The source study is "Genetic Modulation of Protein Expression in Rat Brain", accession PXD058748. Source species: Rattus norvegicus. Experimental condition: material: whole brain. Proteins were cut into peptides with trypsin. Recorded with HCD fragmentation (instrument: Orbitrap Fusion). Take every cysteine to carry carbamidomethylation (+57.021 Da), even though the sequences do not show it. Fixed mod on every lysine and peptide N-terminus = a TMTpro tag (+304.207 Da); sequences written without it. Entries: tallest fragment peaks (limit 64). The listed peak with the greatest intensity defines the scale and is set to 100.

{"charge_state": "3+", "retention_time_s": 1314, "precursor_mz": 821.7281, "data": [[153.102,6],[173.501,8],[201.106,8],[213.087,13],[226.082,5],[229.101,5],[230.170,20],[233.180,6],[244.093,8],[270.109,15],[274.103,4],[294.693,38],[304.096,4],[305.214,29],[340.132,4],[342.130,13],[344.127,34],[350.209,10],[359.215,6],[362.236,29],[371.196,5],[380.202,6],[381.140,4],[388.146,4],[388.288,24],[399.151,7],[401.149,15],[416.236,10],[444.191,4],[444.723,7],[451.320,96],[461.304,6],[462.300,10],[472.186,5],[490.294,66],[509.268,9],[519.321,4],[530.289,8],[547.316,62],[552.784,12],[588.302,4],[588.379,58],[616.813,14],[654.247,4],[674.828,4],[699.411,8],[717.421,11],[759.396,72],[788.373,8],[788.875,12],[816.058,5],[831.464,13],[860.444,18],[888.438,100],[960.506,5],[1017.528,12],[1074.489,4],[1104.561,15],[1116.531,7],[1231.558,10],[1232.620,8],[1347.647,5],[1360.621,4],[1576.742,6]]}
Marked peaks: 888.438 b6 | 451.320 y1 | 759.396 b5 | 490.294 b2 | 547.316 b3 | 588.379 y2 | 294.693 y2(2+) | 344.127 internal-PMD | 362.236 b1 | 305.214 intact tag | 860.444 a6 | 401.149 internal-PMDG | 1104.561 y7 | 270.109 internal-GPD | 616.813 y9(2+) | 342.130 internal-PDE | 831.464 y4 | 213.087 internal-PD | 552.784 y7(2+) | 788.875 y12(2+) isotope | 1017.528 y6 | 717.421 y3 | 462.300 a2 | 1231.558 b9 | 350.209 y3-H2O(2+) | 416.236 y4(2+) | 509.268 y6(2+) | 244.093 internal-EN | 530.289 b3-NH3 | 1232.620 y9 | 788.373 y12(2+) | 699.411 y3-H2O | 201.106 internal-PM-CO | 1116.531 b8 | 399.151 internal-GPDE | 359.215 y3(2+) | 229.101 internal-PM | 816.058 precursor-NH3(3+) | 472.186 internal-PMDGA | 1347.647 y10 | 960.506 y5 | 226.082 internal-EN-H2O | 388.146 internal-SGEN | 274.103 internal-SGE | 588.302 y8(2+) | 519.321 a3 | 304.096 internal-MDG
Putative peptide: GQGPDEPMDGASGENEHK (confident)
Elemental formula: C89[13C]14H161N25[15N]4O38S
Bond coverage: 15 of 17
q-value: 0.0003
Protein's organism: Rattus norvegicus
Precursor neutral mass: 2462.162 Da